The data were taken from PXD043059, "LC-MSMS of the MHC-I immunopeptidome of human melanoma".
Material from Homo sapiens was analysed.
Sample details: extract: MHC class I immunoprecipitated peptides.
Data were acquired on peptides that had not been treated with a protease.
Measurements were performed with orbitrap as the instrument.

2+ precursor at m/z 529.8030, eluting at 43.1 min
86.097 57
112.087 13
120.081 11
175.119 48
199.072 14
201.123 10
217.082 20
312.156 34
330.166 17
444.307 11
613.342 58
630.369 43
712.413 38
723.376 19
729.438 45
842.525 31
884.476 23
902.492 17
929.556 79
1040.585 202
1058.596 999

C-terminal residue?
R, that is, arginine.

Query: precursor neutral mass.
1057.591 Da = 2 × (m/z − 1.00728).

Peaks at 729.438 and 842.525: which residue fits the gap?
Delta = 113.087; match: leucine or isoleucine (L/I) (residue mass 113.084).

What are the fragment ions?
y1: 175.119
y3: 444.307
y5: 630.369
y6: 729.438
y7: 842.525
y8: 929.556
b2: 217.082
b3: 330.166
b8: 884.476
y5-NH3: 613.342
y6-NH3: 712.413
b2-H2O: 199.072
b3-H2O: 312.156
precursor: 1058.596
immonium L/I: 86.097
immonium R-NH3: 112.087

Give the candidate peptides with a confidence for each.
ESIVGEIRR (0.99)

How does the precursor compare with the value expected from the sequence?
Theoretical m/z = 529.8013, thus error = +3.2 ppm.

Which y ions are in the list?
y1, y3, y5, y6, y7 and y8.